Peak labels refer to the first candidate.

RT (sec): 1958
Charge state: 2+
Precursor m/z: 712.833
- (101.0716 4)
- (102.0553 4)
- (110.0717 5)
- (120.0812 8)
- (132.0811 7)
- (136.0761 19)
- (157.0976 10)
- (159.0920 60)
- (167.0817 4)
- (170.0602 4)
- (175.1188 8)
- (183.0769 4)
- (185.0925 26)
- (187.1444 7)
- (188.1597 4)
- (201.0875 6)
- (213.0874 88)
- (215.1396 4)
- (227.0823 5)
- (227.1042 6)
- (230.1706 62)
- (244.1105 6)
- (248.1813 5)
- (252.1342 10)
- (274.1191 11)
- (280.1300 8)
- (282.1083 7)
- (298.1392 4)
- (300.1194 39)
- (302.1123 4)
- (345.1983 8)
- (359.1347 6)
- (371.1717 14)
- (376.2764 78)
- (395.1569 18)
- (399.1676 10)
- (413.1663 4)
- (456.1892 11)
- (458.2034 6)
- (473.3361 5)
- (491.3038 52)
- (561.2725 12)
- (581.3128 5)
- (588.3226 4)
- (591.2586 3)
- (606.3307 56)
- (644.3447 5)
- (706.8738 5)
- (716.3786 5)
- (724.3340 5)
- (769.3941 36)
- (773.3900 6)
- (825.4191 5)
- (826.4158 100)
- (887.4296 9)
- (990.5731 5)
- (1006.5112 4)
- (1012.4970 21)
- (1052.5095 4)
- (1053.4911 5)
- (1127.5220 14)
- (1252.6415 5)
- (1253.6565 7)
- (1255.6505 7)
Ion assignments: 376.2764 y1, 491.3038 y2, 606.3307 y3, 769.3941 y4, 826.4158 y5, 1012.4970 y6, 1127.5220 y7, 201.0875 b2, 298.1392 b3, 413.1663 b4, 588.3226 y3-H2O, 183.0769 b2-H2O, 280.1300 b3-H2O, 395.1569 b4-H2O, 157.0976 int. SP-CO, 167.0817 int. SP-H2O, 185.0925 int. SP, 213.0874 int. PD, 244.1105 int. WG, 274.1191 int. DW-CO, 282.1083 int. SPD-H2O, 300.1194 int. SPD, 302.1123 int. DW, 359.1347 int. DWG, 399.1676 int. PDW, 456.1892 int. PDWG, 136.0761 imm(Y), 159.0920 imm(W), 230.1706 whole tag
Putative peptide: (+42.01)-ASPDWGYDDK(+229.16) (prob. 0.99)
Modifications: acetylation on the N-terminus and a TMT 6/10/11-plex tag on K10
Elemental formula: C61[13C]4H90N13[15N]O22
Calculated monoisotopic mass: 1423.6459 Da
Intensity explained: 78%
Backbone bonds with an ion: 8 of 9
Protein's organism: Homo sapiens
Observed mass: 1423.651 Da
Residues whose order the peaks leave open: A1-S2

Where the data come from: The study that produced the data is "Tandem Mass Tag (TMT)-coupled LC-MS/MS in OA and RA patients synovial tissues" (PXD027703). Species: Homo sapiens. The peptides come from proteins digested with trypsin. Recorded with HCD fragmentation (instrument: Q Exactive).